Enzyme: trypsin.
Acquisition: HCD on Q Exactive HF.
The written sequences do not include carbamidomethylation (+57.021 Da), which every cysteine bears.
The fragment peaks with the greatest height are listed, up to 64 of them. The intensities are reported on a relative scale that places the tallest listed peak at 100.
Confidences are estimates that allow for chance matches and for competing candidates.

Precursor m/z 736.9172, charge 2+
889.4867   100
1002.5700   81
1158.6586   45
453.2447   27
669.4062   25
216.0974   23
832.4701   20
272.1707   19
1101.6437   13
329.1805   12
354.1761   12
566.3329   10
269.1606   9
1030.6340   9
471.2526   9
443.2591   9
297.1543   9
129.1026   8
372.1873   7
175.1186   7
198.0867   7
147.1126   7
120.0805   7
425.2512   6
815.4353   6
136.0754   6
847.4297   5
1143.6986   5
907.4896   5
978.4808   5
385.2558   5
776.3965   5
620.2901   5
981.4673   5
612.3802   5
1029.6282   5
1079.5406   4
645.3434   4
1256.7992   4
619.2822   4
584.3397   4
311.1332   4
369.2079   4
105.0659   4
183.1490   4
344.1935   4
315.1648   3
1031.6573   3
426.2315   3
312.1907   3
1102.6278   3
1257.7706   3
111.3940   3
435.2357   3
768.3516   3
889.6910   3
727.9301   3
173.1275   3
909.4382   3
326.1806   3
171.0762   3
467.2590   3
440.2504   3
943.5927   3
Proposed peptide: GGTVGVIGYGGGIIPR (possible, 50%); or GGTVGVLGYGGGIIPR (possible, 50%)
The sequence fits with Ile and with Leu.
Explained peaks for the first candidate: 136.0754 immonium Y, 175.1186 y1, 198.0867 b3-18, 216.0974 b3, 272.1707 y2, 297.1543 b4-18, 315.1648 b4, 344.1935 a5, 354.1761 b5-18, 372.1873 b5, 385.2558 y3, 443.2591 a6, 453.2447 b6-18, 471.2526 b6, 566.3329 b7-18, 584.3397 b7, 612.3802 y6, 669.4062 y7, 815.4353 y8-17, 832.4701 y8, 889.4867 y9, 1002.5700 y10, 1101.6437 y11, 1158.6586 y12